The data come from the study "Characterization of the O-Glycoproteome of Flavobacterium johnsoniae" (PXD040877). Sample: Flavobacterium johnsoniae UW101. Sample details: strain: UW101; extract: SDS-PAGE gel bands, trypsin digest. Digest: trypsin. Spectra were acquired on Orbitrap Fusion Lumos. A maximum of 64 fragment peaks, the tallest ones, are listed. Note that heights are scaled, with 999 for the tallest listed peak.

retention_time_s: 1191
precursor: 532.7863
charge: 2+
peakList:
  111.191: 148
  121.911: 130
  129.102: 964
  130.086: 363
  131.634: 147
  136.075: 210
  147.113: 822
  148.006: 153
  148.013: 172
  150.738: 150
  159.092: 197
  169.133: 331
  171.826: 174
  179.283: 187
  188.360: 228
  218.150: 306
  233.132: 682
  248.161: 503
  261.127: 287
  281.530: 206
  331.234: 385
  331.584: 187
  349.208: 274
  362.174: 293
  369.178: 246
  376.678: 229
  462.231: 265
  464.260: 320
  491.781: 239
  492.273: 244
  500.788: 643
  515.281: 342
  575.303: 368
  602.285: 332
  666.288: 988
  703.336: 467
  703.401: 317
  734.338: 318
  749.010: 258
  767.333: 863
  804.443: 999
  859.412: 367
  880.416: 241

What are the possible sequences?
{"M(ox)LTKEDIAK": 0.99}

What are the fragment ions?
129.102 → y1-H2O
130.086 → y1-NH3
147.113 → y1
218.150 → y2
233.132 → a2
261.127 → b2
331.234 → y3
362.174 → b3
500.788 → precursor-CH4SO 2+
575.303 → y5
602.285 → b5-NH3
703.401 → y6
734.338 → b6
804.443 → y7

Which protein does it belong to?
Butyryl-CoA:acetate CoA transferase (Fjoh_0887, A5FLJ6), residues 1 to 9.

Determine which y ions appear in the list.
y1, y2, y3, y5, y6 and y7.

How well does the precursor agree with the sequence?
Computed m/z 532.7864, giving -0.3 ppm error.

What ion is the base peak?
The ion at m/z 804.443 is y7, corresponding to the last 7 residues (TKEDIAK), charge 1+.